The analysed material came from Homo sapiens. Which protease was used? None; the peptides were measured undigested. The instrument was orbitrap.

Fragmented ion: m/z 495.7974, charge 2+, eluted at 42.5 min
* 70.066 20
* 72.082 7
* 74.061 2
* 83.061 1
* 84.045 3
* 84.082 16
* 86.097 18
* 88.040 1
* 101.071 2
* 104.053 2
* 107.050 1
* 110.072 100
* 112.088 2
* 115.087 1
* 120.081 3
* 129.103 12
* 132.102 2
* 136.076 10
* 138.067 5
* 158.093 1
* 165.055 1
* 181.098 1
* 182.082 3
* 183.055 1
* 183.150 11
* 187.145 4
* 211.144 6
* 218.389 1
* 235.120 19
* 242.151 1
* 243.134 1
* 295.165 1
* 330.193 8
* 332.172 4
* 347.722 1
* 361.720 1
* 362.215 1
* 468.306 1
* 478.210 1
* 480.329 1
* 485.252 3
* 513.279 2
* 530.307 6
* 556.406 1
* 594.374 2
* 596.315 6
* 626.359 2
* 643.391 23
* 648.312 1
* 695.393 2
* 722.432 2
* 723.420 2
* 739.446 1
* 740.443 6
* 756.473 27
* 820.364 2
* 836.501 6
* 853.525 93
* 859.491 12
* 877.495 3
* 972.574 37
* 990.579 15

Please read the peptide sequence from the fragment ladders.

In neutral form, the 2+ precursor at m/z 495.7974 has a mass of 989.580 Da.

y series, reading in from the C-terminus, initial value water plus a proton (19.018):
y1 132.102: +113.084 = L/I
y? 530.307: +398.205 = residues not identified by this step
y? 643.391: +113.084 = L/I
y? 756.473: +113.082 = L/I
y? 853.525: +97.052 = P
Subtract the last y ion from the whole peptide (MH+): 137.06 = H

b series, reading in from the N-terminus, initial value a proton (1.007):
b2 235.120: +234.113 = a gap that could be A + Y, or F + S, or H + P
b? 859.491: +624.371 = residues not identified by this step
Mass difference, last b ion to MH+ minus H2O: 113.09 = L/I

Together the steps give HPLL[398.205]L, with each open stretch written as its mass. I and L are not distinguished.

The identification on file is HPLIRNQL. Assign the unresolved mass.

RNQ weighs 398.203, for the gap of 398.205.
The whole peptide comes to 989.577 Da, against 989.580 measured.

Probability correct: 0.99
Assigned peaks: imm(H) = 110.072, y7 = 853.525, y6 = 756.473, y5 = 643.391, imm(P) = 70.066, b2 = 235.120, imm(L/I) = 86.097, b7 = 859.491, internal-PL-CO = 183.150, b3-H2O = 330.193, internal-PL = 211.144, y7-NH3 = 836.501, y4 = 530.307, imm(Q-NH3) = 84.045, y5-NH3 = 626.359, imm(R-NH3) = 112.088, internal-PLIRN = 594.374, y1 = 132.102, internal-PLIRNQ = 722.432, imm(Q) = 101.071, y4-NH3 = 513.279, y2-H2O = 242.151, y6-NH3 = 739.446, y2-NH3 = 243.134, internal-PLIR = 480.329